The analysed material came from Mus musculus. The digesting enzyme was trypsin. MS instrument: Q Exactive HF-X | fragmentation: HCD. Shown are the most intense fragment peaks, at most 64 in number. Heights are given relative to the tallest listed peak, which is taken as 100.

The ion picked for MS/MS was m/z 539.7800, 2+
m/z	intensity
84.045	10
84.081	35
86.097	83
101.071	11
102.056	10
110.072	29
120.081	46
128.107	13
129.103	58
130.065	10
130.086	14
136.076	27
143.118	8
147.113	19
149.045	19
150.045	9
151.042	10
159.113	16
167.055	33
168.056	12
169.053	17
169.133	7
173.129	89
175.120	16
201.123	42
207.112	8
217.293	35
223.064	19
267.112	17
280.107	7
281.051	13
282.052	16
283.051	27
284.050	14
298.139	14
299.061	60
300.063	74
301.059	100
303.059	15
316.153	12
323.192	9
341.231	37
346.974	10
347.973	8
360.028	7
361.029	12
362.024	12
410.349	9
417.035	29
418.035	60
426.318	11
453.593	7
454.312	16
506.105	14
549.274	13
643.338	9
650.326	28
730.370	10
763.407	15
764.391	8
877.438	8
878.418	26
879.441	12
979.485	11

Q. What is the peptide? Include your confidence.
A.
  VTDLTTSWR - very strong, 99%

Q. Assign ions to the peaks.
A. a2 at 173.129, immonium L/I at 86.097, b2 at 201.123, y5 at 650.326, y1 at 175.120, y6 at 763.407, b3-H2O at 298.139, y4 at 549.274, b3 at 316.153, y8 at 979.485

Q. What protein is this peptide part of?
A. [F-actin]-monooxygenase MICAL2 (Mical2, Q8BML1), residues 538 to 546.

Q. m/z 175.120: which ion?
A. The m/z 175.120 peak is y1, meaning the last residue (R), charge 1+.

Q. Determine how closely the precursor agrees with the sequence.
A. The m/z calculates to 539.7800, so the error is 0.0 ppm.

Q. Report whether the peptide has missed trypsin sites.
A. None were missed.